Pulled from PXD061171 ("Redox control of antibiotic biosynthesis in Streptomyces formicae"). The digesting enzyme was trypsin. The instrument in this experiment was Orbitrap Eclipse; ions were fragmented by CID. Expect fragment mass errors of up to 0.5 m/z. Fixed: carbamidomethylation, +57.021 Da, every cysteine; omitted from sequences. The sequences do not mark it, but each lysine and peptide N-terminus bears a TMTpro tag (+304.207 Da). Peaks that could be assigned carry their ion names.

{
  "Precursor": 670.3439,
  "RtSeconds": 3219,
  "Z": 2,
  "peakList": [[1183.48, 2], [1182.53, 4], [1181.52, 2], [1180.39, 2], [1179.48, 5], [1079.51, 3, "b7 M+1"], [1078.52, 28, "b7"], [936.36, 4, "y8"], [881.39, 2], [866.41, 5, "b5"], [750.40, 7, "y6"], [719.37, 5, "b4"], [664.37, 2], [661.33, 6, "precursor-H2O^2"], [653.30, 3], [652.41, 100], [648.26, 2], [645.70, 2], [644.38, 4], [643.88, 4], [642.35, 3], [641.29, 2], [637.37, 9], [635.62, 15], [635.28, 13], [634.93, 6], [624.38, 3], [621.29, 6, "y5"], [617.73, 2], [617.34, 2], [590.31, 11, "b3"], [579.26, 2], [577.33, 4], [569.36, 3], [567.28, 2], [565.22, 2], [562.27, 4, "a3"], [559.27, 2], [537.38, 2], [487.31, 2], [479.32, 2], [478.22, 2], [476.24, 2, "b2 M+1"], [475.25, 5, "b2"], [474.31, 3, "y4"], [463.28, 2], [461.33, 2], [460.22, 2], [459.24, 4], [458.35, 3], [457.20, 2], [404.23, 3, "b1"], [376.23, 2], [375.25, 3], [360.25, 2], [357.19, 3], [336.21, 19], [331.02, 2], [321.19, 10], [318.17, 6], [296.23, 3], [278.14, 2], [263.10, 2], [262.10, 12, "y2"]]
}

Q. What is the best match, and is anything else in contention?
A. VADEFPDSR (near certain, 99%)

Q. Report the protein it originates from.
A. B12-binding domain-containing protein (KY5_0358, A0A291Q1K8), residues 27 to 35.